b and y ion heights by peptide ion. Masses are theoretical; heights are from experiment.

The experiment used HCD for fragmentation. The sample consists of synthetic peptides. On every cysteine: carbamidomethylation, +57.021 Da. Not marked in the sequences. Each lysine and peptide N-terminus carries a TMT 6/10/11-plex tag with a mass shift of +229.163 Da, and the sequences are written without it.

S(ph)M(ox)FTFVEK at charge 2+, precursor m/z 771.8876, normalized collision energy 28
376.28 100 y1
397.17 91 b1
505.32 75 y2
544.20 6 b2
604.39 51 y3
751.46 79 y4
852.50 52 y5
939.39 5 b5
999.57 33 y6
1038.46 13 b6
1146.61 19 y7
1167.50 13 b7

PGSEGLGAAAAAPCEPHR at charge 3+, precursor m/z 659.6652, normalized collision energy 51
175.12 42 y1
312.18 4 y2
384.24 11 b2
398.18 2 y6^2+
409.23 40 y3
471.28 16 b3
538.27 5 y4
600.32 25 b4
657.34 100 b5
698.30 13 y5
770.42 18 b6
795.36 17 y6
797.38 1 y16^2+
827.45 71 b7
866.39 6 y7
898.48 20 b8
937.43 4 y8
969.52 6 b9
1008.47 2 y9

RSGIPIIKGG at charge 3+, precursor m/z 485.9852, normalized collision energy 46
193.64 17 b1^2+
237.16 13 b2^2+
265.67 45 b3^2+
322.21 16 b4^2+
370.73 82 b5^2+
427.28 12 b6^2+
473.30 7 b2
490.32 100 y3
530.32 46 b3
603.40 81 y4
643.41 53 b4
716.49 24 y5
740.46 9 b5
813.54 12 y6
853.55 19 b6
983.65 11 y8

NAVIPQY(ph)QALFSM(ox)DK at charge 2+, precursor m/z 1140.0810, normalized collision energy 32
344.21 9 b1
376.28 23 y1
415.25 19 b2
491.30 5 y2
514.32 68 b3
627.40 100 b4
638.34 2 y3
725.37 6 y4
826.88 4 y11^2+
852.51 2 b6
872.44 6 y5
985.52 3 y6
1056.56 3 y7
1095.54 1 b7
1184.62 2 y8
1223.60 2 b8
1294.64 2 b9
1407.72 2 b10
1427.65 1 y9
1554.79 5 b11
1652.76 19 y11
1765.84 3 y12

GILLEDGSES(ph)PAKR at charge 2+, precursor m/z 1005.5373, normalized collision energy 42
175.12 38 y1
287.19 72 b1
400.28 100 b2
513.36 88 b3
532.38 10 y2
626.44 33 b4
700.47 60 y4
755.49 20 b5
870.51 33 b6
927.53 8 b7
1014.57 4 b8
1143.61 4 b9

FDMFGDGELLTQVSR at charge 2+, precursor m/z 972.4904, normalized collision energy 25
175.12 22 y1
262.15 9 y2
361.22 7 y3
377.24 28 b1
489.28 3 y4
492.27 100 b2
559.30 15 y10^2+
590.33 11 y5
623.31 23 b3
703.41 6 y6
770.37 21 b4
816.49 15 y7
827.40 6 b5
942.42 97 b6
945.54 5 y8
1002.56 97 y9
1128.49 14 b8
1174.61 18 y11
1241.57 5 b9
1321.67 9 y12
1354.66 5 b10
1452.72 17 y13
1455.70 8 b11
1567.74 7 y14

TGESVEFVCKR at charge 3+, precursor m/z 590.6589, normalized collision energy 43
175.12 73 y1
266.69 9 y2^2+
331.22 25 b1
346.71 5 y3^2+
388.24 17 b2
396.24 7 y4^2+
469.78 34 y5^2+
517.28 63 b3
532.38 6 y2
534.30 10 y6^2+
583.83 5 y7^2+
604.31 100 b4
627.35 18 y8^2+
691.87 4 y9^2+
692.41 14 y3
703.38 51 b5
720.38 20 y10^2+
791.48 8 y4
798.43 16 b10^2+
832.42 79 b6
938.54 15 y5
979.49 20 b7
1067.59 15 y6
1078.56 6 b8
1166.66 6 y7
1253.69 6 y8
1439.75 8 y10

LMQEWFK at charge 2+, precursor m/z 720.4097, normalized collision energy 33
343.25 100 b1
376.28 65 y1
474.29 47 b2
523.34 47 y2
602.35 29 b3
709.42 53 y3
731.40 53 b4
838.47 24 y4
917.48 18 b5
966.52 18 y5
1064.54 12 b6
1097.57 29 y6

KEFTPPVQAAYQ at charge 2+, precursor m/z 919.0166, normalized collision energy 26
147.08 6 y1
310.14 9 y2
381.18 1 y3
452.21 2 y4
579.85 1 b6^2+
580.27 3 y5
587.43 2 b1
629.38 11 b7^2+
693.41 29 b8^2+
716.47 2 b2
728.93 53 b9^2+
764.45 100 b10^2+
776.39 1 y7
845.98 39 b11^2+
863.54 4 b3
873.45 20 y8
964.59 32 b4
974.49 1 y9
1257.76 10 b7
1385.82 8 b8
1456.86 5 b9
1527.89 10 b10

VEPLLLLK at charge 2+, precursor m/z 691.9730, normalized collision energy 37
329.24 53 b1
376.28 48 y1
458.28 100 b2
489.36 39 y2
555.33 7 b3
602.44 38 y3
668.42 27 b4
715.53 23 y4
781.50 37 b5
828.61 7 y5
894.59 33 b6
925.66 86 y6
1007.67 15 b7
1054.71 31 y7

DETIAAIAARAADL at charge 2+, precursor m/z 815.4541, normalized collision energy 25
345.20 8 b1
474.24 8 b2
575.29 4 b3
621.36 6 b10^2+
656.87 2 b11^2+
687.38 4 y7
688.37 7 b4
692.39 5 b12^2+
749.91 100 b13^2+
759.41 28 b5
800.46 3 y8
830.45 6 b6
871.50 3 y9
942.54 5 y10
943.53 6 b7
1014.57 2 b8
1055.62 1 y11
1156.67 3 y12
1285.71 3 y13

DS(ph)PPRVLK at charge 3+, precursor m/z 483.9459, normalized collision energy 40
345.20 26 b1
372.77 4 y4^2+
376.28 26 y1
421.29 9 y5^2+
431.70 2 b5^2+
469.82 100 y6^2+
489.36 24 y2
512.20 7 b2
588.43 18 y3

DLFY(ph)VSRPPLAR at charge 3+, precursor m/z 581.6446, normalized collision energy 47
175.12 100 y1
228.65 5 y4^2+
246.16 15 y2
277.18 10 y5^2+
345.20 84 b1
355.23 6 y6^2+
359.24 6 y3
398.74 6 y7^2+
448.28 5 y8^2+
456.29 42 y4
458.28 79 b2
553.35 98 y5
569.79 3 y9^2+
595.79 13 b7^2+
605.35 88 b3
643.33 2 y10^2+
644.32 3 b8^2+
699.87 5 y11^2+
784.91 2 b11^2+
796.48 1 y7
848.38 24 b4
947.45 5 b5
1034.48 2 b6

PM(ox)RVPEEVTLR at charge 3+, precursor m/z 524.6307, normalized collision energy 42
175.12 100 y1
288.20 9 y2
315.68 13 b3^2+
365.22 3 b4^2+
389.25 17 y3
422.23 21 y7^2+
474.26 5 b2
478.27 3 b6^2+
488.32 36 y4
542.79 16 b7^2+
549.82 14 y9^2+
592.32 7 b8^2+
617.36 48 y5
642.84 3 b9^2+
746.40 26 y6
843.46 79 y7
942.53 18 y8